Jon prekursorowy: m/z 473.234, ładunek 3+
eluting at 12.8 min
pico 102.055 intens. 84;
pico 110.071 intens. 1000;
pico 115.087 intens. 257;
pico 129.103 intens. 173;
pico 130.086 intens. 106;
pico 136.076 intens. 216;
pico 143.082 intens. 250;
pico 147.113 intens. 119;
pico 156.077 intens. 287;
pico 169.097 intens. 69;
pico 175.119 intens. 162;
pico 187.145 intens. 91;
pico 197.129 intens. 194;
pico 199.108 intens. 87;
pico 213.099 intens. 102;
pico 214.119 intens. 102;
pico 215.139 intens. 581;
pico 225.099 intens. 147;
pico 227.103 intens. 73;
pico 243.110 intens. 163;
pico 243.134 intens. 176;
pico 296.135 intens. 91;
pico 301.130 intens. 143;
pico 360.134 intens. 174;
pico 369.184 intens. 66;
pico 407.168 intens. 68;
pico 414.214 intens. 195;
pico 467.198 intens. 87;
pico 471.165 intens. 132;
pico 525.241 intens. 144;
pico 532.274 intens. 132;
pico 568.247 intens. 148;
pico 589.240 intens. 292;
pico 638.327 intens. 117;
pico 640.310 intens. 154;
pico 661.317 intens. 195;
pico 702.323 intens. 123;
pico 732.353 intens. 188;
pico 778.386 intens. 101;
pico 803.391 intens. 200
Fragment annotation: 102.06 is Imm-E | 110.07 is Imm-H | 136.08 is Imm-Y | 156.08 is y_1 | 225.10 is y_2-H2O | 243.11 is y_2 | 369.18 is b_6 2+ | 414.21 is b_3 | 467.20 is y_4 | 568.25 is y_5 | 640.31 is b_5 | 778.39 is y_7
ID: IYHPEPLTSHSH
Confidence: 0.99
Monoisotopic mass: 1416.6786 Da; Explained intensity: 37%; Bond coverage: 7 of 11; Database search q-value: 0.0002; Observed mass: 1416.680 Da; Cleavage: one end was not made by the enzyme

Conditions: Peptides were generated by digestion with trypsin. Fragmentation by HCD.